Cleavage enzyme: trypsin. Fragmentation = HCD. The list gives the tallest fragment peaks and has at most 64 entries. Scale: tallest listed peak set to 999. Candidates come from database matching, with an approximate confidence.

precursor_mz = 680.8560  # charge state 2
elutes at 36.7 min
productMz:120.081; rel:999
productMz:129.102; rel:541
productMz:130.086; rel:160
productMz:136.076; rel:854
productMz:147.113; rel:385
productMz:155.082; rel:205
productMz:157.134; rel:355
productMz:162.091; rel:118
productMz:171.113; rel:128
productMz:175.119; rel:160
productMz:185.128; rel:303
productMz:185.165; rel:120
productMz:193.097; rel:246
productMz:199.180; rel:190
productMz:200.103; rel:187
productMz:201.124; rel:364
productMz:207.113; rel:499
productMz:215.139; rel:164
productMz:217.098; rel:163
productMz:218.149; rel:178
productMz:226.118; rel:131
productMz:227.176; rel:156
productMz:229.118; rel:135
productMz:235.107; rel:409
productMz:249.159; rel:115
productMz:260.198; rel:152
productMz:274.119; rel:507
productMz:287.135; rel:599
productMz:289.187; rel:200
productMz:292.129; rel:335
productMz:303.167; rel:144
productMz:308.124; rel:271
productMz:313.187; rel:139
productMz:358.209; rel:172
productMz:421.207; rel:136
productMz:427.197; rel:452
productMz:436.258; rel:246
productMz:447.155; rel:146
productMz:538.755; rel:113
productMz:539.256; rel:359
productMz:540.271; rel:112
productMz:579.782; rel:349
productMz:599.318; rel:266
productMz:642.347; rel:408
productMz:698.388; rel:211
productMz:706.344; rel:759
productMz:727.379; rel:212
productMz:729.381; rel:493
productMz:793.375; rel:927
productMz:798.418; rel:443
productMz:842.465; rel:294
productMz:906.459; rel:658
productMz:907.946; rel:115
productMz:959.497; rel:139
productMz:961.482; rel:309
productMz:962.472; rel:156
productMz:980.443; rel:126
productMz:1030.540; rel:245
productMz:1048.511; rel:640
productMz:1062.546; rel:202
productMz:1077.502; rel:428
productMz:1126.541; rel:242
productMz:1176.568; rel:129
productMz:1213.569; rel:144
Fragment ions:
147.113 y(1)
218.149 y(2)
289.187 y(3)
436.258 y(4)
599.318 y(5)
727.379 y(6)
798.418 y(7)
961.482 y(8)
1048.511 y(9)
1176.568 y(10)
185.128 b(2)
313.187 b(3)
129.102 y(1)-H2O
130.086 y(1)-NH3
201.124 y(2)-NH3
579.782 y(10)-H2O^2
157.134 a(2)
287.135 internal AQS
120.081 immonium F
136.076 immonium Y
Possible peptides:
1. LAQSYAQYFAAK [strong]
Mods: none; Elemental formula: C64H93N15O18; Calculated mass: 1359.6823 Da; Bonds covered: 10 of 11; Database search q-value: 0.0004; Protein match: Uncharacterized protein (AWC38_SpisGene15266, A0A2B4RVF0); Residues: 318-329; Organism: Stylophora pistillata; Neutral mass: 1359.697 Da; Residues whose order the peaks leave open: L1-A2